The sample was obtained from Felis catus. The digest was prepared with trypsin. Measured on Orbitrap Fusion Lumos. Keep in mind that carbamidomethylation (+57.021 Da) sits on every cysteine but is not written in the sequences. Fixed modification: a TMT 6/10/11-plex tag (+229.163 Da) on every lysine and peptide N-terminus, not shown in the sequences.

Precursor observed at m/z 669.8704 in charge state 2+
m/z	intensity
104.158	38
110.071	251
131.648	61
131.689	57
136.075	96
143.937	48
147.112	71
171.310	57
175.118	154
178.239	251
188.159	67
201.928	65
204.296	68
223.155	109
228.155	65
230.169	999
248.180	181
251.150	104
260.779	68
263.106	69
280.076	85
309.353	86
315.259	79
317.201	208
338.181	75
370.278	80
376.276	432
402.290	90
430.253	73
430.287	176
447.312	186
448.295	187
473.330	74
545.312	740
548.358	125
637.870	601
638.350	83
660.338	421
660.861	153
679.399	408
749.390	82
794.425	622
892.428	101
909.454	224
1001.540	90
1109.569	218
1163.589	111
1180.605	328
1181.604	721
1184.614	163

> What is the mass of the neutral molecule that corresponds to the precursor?
Take the m/z, subtract 1.00728, multiply what remains by 2, and you get 1337.726 Da.

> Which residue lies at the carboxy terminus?
Lysine, written K.

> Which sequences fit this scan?
SLN[Deamidated]DMTAK - secure, 99%

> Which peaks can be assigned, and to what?
230.169 = cleaved tag, 317.201 = b1, 376.276 = y1, 402.290 = a2, 430.287 = b2, 447.312 = y2, 545.312 = b3, 548.358 = y3, 660.338 = b4, 660.861 = parent-H2O++, 679.399 = y4, 794.425 = y5, 892.428 = b6, 909.454 = y6

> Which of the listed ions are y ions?
y1, y2, y3, y4, y5 and y6.

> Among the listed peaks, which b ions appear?
b1, b2, b3, b4 and b6.

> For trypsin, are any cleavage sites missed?
None.

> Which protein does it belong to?
ATP synthase peripheral stalk subunit OSCP, mitochondrial (ATP5PO, A0ABI7YNG7), residues 91 to 98.